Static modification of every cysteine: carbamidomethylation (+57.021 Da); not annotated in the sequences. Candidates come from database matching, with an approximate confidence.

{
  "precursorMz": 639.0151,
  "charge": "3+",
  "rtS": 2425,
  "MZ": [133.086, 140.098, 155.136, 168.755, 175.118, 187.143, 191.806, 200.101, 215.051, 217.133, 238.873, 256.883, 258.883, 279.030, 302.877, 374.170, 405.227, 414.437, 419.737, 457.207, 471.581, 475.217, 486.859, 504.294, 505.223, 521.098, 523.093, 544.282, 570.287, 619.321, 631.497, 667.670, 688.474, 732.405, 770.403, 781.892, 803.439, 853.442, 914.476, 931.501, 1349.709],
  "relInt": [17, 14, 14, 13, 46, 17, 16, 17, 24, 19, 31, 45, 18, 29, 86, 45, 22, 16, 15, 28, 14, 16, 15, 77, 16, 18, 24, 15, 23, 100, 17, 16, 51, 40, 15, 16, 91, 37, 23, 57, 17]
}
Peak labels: y1 at 175.12 | y3 at 405.23 | y4 at 504.29 | y5 at 619.32 | y6 at 732.41 | y7 at 803.44 | y8 at 931.50 | b7 at 770.40 | y8-17 at 914.48 | b8-18 at 853.44 | internal QA at 200.10 | internal PFE at 374.17 | internal PFET at 475.22
Match: LPSVPFETIQALDVVMR
Probability: 99%
Competing matches: nothing close
Formula: C87H143N21O25S
Calculated monoisotopic mass: 1914.0285 Da
Bond coverage: 8 of 16
Protein match: Protein argonaute-2 (Ago2, Q8CJG0)
Taxon: Mus musculus
Precursor neutral mass: 1914.023 Da
Residues whose order the peaks leave open: L1-E7, T8-I9, V15-M16

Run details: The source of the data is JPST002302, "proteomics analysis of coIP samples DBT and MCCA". Organism(s): Mus musculus. The digesting enzyme was trypsin. Instrument = Q Exactive; fragmentation = HCD.